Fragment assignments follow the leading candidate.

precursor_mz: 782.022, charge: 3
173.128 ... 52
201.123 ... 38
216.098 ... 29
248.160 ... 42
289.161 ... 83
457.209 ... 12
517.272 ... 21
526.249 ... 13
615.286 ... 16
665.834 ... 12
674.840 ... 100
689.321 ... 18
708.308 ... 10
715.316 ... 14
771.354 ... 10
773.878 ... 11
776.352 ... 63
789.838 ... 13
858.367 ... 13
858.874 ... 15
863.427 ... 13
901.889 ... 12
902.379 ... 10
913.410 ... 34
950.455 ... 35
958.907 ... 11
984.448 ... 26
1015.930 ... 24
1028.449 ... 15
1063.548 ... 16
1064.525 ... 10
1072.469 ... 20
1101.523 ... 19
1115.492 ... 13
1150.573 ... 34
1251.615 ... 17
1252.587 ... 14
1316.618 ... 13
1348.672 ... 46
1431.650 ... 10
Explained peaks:
289.16 → y2 +NR
517.27 → y4 +LD
689.32 → y6 +GD
776.35 → y7 +S
913.41 → y8 +H
457.21 → y8^2
984.45 → y9 +A
1115.49 → y10 +M
708.31 → y12^2 +YH
789.84 → y13^2 +Y
858.37 → y14^2 +H
901.89 → y15^2 +S
958.91 → y16^2 +N
1015.93 → y17^2 +N
1072.47 → y18^2 +L
715.32 → y18^3
201.12 → b2 +SL
615.29 → b10^2
1431.65 → b12 +MA
1028.45 → b18^2
173.13 → a2
858.87 → y14^2+i
Top hit: SLLNNSHYYHMAHSGDLDNR (confidence 99%)
Mods: none; Elemental formula: C99H146N32O33S; Monoisotopic mass: 2343.0451 Da; From protein: Dihydrolipoyl dehydrogenase (A0A7M7G3F1); Location: 88-107; Organism: Nasonia vitripennis; Precursor neutral mass: 2343.044 Da; Stretches of unproven order: S1-L2, Y9-H10, G15-D16, L17-D18, N19-R20
Probable second peptide in the scan: TNPTSLSSHLYDTK/2 at m/z 782.39, with b2 216.10, y2 248.16, y4 526.25, y7 863.43, y8 950.46, y10 1150.57, y11 1251.62, b12 1316.62, y12 1348.67

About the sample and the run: Origin (species): Nasonia vitripennis. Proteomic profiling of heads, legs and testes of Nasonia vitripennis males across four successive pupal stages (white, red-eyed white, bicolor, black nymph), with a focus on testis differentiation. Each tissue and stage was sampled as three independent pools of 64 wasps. The sample was digested using trypsin. The instrument in this experiment was Q Exactive HF.